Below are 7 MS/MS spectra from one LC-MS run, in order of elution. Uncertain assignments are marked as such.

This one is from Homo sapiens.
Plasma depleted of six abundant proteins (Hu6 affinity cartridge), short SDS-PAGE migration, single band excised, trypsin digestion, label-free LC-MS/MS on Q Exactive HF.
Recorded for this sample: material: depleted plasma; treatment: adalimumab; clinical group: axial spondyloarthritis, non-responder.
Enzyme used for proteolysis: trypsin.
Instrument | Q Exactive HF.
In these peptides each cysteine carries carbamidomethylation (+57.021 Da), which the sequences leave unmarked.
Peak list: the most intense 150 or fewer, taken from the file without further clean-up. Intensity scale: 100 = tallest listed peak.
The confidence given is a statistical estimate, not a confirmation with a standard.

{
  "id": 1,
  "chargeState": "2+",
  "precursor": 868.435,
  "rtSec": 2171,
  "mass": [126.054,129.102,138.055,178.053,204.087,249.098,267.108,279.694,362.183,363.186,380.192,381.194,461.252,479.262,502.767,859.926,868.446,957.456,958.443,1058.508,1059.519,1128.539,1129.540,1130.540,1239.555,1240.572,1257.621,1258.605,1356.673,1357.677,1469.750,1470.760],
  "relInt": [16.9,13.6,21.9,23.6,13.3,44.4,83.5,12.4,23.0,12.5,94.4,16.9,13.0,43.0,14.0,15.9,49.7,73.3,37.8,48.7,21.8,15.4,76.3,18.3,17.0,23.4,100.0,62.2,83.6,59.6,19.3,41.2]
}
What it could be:
1. EHLVQATPENLQ(deam)EAR, probability 0.60
2. EHLVQATPEN(deam)LQEAR, probability 0.25
3. something else, probability 0.15
The site of the modification is ambiguous.
Protein: Inter-alpha-trypsin inhibitor heavy chain H3 (ITIH3, Q06033)
Position in protein: 334-348
What each peak is, assuming the first:
249.098	b2-H2O
267.108	b2
362.183	b3-H2O
363.186	b3-H2O iso1
380.192	b3
381.194	b3 iso1
461.252	b4-H2O
479.262	b4
859.926	p-NH3^2+
957.456	y8
1058.508	y9
1059.519	y9 iso1
1129.540	y10
1130.540	y10 iso1
1240.572	y11-NH3
1257.621	y11
1356.673	y12
1357.677	y12 iso1
1469.750	y13

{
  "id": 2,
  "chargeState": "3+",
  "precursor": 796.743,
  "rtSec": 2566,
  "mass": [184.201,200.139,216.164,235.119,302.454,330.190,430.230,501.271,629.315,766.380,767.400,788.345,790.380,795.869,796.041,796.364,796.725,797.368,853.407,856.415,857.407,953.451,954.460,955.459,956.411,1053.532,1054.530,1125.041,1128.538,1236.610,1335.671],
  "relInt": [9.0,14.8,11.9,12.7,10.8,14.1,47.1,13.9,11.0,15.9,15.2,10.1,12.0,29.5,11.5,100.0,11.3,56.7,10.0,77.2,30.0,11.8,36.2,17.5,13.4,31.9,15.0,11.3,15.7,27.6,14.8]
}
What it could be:
1. N(deam)ILDRQDPPSVVVTSHQAPGEK, probability 0.65
2. NILDRQ(deam)DPPSVVVTSHQAPGEK, probability 0.20
The site of the modification is ambiguous.
Protein: Zinc-alpha-2-glycoprotein (AZGP1, P25311)
Position in protein: 199-220
What each peak is, assuming the first:
430.230	y4
501.271	y5
629.315	y6
766.380	y7
853.407	y8
856.415	b7
953.451	b8
954.460	y9
955.459	y9 iso1
1053.532	y10
1054.530	y10 iso1
1236.610	b11
1335.671	b12

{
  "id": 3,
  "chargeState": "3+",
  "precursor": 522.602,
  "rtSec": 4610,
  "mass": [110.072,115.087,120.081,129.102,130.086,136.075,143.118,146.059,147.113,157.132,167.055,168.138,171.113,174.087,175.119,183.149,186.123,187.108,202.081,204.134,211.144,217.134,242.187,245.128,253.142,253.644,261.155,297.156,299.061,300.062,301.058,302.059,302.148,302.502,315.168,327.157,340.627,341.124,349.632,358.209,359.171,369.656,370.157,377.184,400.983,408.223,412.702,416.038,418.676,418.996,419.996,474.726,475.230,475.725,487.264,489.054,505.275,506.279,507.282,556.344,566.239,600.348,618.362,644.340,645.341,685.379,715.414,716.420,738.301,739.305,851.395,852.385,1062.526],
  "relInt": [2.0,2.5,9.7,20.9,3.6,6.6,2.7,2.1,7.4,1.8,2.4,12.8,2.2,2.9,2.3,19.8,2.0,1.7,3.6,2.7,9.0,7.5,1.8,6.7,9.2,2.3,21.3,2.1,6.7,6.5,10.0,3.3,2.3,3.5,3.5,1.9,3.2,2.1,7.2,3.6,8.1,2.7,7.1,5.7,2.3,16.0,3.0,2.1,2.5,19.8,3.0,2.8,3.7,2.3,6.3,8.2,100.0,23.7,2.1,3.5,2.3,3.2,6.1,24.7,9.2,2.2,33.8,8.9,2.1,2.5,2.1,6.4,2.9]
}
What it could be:
1. NSLKIEIPLPFGGK, carrying an iron(III) ion in place of three protons (+52.911 Da) at an undetermined site, probability 0.90
Protein: Apolipoprotein B-100 (APOB, P04114)
Position in protein: 1292-1305
What each peak is:
120.081	Imm-F
129.102	y1-H2O
130.086	y1-NH3
147.113	y1
174.087	a2
183.149	internal IP-CO
186.123	y2-H2O
187.108	y2-NH3
202.081	b2
204.134	y2
211.144	internal IP
217.134	internal PF-CO
242.187	internal LK
245.128	internal PF
253.142	y5^2+
253.644	y5^2+ iso1
261.155	y3
297.156	b3-H2O
302.148	internal PFG
315.168	b3
358.209	y7^2+
359.171	internal PFGG
369.656	b6^2+
408.223	y4
474.726	b8^2+
505.275	y5
506.279	y5 iso1
507.282	y5 iso2
556.344	b5
618.362	y6
715.414	y7
716.420	y7 iso1
738.301	b6
851.395	b7

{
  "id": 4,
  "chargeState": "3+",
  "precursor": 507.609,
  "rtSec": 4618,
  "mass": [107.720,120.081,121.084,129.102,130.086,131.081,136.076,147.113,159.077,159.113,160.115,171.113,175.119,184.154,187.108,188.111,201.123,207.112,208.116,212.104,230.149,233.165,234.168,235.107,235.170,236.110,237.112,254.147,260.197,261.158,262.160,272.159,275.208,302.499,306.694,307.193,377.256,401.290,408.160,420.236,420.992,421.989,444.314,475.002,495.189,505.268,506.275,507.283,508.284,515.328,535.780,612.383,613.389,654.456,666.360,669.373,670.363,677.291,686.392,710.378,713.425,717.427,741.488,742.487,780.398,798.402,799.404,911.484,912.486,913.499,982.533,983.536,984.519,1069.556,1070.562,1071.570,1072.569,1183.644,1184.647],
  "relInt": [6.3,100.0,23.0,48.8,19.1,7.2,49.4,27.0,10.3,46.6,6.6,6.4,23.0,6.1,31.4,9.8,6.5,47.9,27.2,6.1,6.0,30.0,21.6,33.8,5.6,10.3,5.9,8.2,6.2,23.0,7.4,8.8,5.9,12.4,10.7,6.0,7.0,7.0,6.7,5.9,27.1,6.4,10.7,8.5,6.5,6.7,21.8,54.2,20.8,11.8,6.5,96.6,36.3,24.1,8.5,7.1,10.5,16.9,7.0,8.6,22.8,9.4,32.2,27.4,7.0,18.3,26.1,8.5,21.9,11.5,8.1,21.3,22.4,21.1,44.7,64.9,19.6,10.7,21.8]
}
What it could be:
1. SIHLSIN(deam)FFSLNK, probability 0.80
2. something else, probability 0.20
What each peak is:
120.081	Imm-F
121.084	Imm-F iso1
129.102	y1-H2O
130.086	y1-NH3
131.081	y2^2+
147.113	y1
201.123	b2
261.158	y2
262.160	y2 iso1
535.780	y9^2+
983.536	y8
1070.562	y9
1183.644	y10

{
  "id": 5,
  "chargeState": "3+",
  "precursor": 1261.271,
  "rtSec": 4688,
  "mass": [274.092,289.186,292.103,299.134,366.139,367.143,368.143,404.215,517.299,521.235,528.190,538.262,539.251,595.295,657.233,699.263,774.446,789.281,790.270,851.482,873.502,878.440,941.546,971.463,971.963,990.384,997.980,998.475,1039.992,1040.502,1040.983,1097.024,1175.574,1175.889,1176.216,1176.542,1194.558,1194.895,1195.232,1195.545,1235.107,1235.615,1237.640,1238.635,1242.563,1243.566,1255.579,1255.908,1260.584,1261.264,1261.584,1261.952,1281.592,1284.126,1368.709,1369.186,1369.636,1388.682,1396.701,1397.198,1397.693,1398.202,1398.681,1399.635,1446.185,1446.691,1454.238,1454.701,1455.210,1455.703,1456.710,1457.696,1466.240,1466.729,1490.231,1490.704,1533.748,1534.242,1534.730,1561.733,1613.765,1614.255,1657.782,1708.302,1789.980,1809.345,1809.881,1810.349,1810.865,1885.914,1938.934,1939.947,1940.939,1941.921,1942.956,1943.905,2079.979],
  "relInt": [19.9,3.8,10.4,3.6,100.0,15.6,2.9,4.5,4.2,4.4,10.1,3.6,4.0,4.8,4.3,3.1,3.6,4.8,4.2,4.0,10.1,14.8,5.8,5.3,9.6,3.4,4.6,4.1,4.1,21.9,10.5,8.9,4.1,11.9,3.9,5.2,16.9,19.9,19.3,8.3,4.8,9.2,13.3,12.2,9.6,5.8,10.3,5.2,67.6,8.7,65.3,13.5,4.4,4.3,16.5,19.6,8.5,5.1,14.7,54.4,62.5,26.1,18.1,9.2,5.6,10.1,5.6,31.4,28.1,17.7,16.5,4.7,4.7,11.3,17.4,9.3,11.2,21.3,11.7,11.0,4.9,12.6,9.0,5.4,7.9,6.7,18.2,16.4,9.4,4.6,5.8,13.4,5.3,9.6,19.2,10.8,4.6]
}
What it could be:
1. SLGPNSCSAN(deam)GPGLYLIHGPNLYCYSDVEKLN(deam)AAK, probability 0.95
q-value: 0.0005
Protein: Hemopexin (HPX, P02790)
Position in protein: 412-446
What each peak is:
289.186	y3
299.134	internal PNS
404.215	y4
517.299	y5
538.262	b6-H2O
539.251	b6-NH3
774.446	y7
873.502	y8
971.963	y17^2+
1040.502	y18^2+
1097.024	y19^2+
1194.558	y33^3+
1194.895	y33^3+ iso1
1195.232	y33^3+ iso2
1235.107	y21^2+
1235.615	y21^2+ iso1
1255.579	p-NH3^3+
1255.908	p-NH3^3+ iso1
1261.264	p^3+
1368.709	y24^2+
1388.682	y25-NH3^2+
1397.198	y25^2+
1397.693	y25^2+ iso1
1398.202	y25^2+ iso2
1446.185	y26-NH3^2+
1446.691	y26-NH3^2+ iso1
1454.701	y26^2+
1455.210	y26^2+ iso1
1455.703	y26^2+ iso2
1490.231	y27^2+
1533.748	y28^2+
1534.242	y28^2+ iso1
1561.733	y13
1613.765	y29^2+
1614.255	y29^2+ iso1
1657.782	y14-NH3
1809.345	b34-H2O^2+
1885.914	y16
2079.979	y18

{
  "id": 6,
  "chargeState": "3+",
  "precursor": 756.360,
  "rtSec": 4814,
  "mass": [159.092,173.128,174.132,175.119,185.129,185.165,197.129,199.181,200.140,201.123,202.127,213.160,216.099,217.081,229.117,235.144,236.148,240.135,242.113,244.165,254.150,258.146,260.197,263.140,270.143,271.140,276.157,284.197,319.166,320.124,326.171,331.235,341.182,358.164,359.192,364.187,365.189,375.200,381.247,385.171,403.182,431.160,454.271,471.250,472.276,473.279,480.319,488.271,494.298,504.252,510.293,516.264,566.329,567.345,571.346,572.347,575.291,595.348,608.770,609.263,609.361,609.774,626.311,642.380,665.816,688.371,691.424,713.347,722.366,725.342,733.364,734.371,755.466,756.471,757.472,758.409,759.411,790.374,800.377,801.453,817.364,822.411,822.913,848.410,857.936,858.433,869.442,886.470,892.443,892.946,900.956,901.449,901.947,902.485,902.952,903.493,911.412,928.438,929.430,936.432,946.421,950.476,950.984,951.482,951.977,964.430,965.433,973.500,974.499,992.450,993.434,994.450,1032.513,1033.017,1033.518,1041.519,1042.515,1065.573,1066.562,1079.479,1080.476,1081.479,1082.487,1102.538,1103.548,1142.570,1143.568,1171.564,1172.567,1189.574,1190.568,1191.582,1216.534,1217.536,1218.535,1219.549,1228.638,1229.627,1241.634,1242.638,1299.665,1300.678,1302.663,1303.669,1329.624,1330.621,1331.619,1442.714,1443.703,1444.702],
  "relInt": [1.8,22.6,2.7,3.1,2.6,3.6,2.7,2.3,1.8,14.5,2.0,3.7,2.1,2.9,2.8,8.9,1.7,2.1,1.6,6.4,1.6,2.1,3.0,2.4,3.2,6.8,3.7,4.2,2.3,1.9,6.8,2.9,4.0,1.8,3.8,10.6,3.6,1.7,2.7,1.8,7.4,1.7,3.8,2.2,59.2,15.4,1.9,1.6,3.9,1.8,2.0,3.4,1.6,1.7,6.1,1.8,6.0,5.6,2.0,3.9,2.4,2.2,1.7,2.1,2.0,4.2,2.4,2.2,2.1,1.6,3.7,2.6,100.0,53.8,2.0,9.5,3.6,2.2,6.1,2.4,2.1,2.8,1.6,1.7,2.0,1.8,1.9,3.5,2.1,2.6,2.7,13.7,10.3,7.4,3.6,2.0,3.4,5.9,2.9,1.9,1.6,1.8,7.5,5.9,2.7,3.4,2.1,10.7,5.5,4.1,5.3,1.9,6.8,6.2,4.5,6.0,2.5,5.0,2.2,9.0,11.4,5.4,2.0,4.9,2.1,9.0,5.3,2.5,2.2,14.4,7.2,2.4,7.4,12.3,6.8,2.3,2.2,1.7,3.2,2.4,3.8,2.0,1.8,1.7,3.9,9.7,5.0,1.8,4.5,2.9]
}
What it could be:
1. SSIDIEN(deam)GFISESQYTYALK with an M+1 precursor, probability 0.90
Protein: Complement factor H (CFH, P08603)
Position in protein: 451-470
What each peak is:
260.197	y2
270.143	b3-H2O
331.235	y3
385.171	b4-H2O
403.182	b4
488.271	a5
494.298	y4
516.264	b5
595.348	y5
758.409	y6
759.411	y6 iso1
817.364	b8
869.442	y7-NH3
886.470	y7
936.432	a9
946.421	b9-H2O
964.430	b9
965.433	b9 iso1
973.500	y8
974.499	y8 iso1
1102.538	y9
1103.548	y9 iso1
1171.564	y10-H2O
1172.567	y10-H2O iso1
1189.574	y10
1190.568	y10 iso1
1191.582	y10 iso2
1302.663	y11
1303.669	y11 iso1

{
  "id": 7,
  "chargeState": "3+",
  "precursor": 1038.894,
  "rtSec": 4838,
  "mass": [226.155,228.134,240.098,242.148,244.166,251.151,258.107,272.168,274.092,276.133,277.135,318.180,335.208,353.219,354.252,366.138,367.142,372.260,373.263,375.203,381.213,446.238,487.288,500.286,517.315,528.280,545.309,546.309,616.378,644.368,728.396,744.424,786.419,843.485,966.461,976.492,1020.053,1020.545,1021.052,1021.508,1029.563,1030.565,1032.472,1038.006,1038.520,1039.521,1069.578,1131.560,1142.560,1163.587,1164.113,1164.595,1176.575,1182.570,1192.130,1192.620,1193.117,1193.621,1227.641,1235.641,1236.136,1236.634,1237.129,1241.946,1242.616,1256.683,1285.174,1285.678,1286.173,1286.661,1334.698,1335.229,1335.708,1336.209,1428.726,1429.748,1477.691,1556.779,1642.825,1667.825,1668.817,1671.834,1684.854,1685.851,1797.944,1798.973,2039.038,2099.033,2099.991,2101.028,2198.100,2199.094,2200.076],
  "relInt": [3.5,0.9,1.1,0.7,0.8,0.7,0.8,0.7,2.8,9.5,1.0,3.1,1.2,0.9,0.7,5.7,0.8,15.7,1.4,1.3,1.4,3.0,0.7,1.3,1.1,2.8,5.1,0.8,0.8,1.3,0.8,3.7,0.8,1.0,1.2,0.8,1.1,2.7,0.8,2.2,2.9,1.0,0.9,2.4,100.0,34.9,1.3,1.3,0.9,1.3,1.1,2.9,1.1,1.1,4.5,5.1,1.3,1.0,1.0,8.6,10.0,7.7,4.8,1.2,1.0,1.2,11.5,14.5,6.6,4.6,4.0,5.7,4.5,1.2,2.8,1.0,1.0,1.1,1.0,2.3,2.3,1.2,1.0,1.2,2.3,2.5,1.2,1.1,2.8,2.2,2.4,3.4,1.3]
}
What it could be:
1. GLFQVVSGGMVLQLQQGDQVWVEKDPKK with an M+1 precursor, probability 0.99
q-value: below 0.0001
Protein: Complement C1q subcomponent subunit A (C1QA, P02745)
Position in protein: 196-223
What each peak is:
226.155	internal PK
228.134	internal QV
242.148	internal LQ
276.133	internal FQ
277.135	internal FQ iso1
318.180	b3
354.252	y3-H2O
372.260	y3
373.263	y3 iso1
375.203	internal FQV
446.238	b4
487.288	y4
517.315	a5
528.280	b5-NH3
545.309	b5
546.309	b5 iso1
616.378	a6
644.368	b6
744.424	y6
843.485	y7
976.492	b10
1020.053	y17^2+
1029.563	y8
1030.565	y8 iso1
1069.578	y18^2+
1192.130	y21^2+
1235.641	y22^2+
1236.136	y22^2+ iso1
1236.634	y22^2+ iso2
1237.129	y22^2+ iso3
1256.683	y10
1285.174	y23^2+
1285.678	y23^2+ iso1
1286.173	y23^2+ iso2
1334.698	y24^2+
1428.726	y12
1556.779	y13
1667.825	y14-NH3
1668.817	y14-NH3 iso1
1684.854	y14
1685.851	y14 iso1
1797.944	y15